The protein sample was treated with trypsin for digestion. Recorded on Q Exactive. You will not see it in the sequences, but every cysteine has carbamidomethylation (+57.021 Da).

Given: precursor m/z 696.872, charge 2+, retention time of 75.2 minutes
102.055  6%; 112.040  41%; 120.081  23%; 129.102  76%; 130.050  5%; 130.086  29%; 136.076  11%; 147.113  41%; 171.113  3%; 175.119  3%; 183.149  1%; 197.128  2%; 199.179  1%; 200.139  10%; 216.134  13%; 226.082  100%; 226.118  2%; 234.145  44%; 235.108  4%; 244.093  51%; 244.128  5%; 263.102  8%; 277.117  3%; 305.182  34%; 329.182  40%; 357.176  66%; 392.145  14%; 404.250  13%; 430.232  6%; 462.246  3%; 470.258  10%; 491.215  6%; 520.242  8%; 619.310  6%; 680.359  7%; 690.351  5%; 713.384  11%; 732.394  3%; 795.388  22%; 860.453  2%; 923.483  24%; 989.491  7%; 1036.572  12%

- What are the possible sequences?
  [Acetyl]-SNLLKDFEVASK 0.99

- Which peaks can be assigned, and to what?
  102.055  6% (a(1)); 112.040  41% (none); 120.081  23% (imm. F); 129.102  76% (y(1)-H2O); 130.050  5% (b(1)); 130.086  29% (y(1)-NH3); 136.076  11% (none); 147.113  41% (y(1)); 171.113  3% (internal-VA); 175.119  3% (none); 183.149  1% (none); 197.128  2% (none); 199.179  1% (none); 200.139  10% (none); 216.134  13% (y(2)-H2O); 226.082  100% (b(2)-H2O); 226.118  2% (none); 234.145  44% (y(2)); 235.108  4% (internal-DF-CO); 244.093  51% (b(2)); 244.128  5% (internal-KD); 263.102  8% (internal-DF); 277.117  3% (internal-FE); 305.182  34% (y(3)); 329.182  40% (a(3)); 357.176  66% (b(3)); 392.145  14% (internal-DFE); 404.250  13% (y(4)); 430.232  6% (none); 462.246  3% (y(8)^2); 470.258  10% (b(4)); 491.215  6% (internal-DFEV); 520.242  8% (internal-KDFE); 619.310  6% (none); 680.359  7% (y(6)); 690.351  5% (none); 713.384  11% (b(6)); 732.394  3% (none); 795.388  22% (y(7)); 860.453  2% (b(7)); 923.483  24% (y(8)); 989.491  7% (b(8)); 1036.572  12% (y(9))

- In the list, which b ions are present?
  b1, b2, b3, b4, b6, b7 and b8.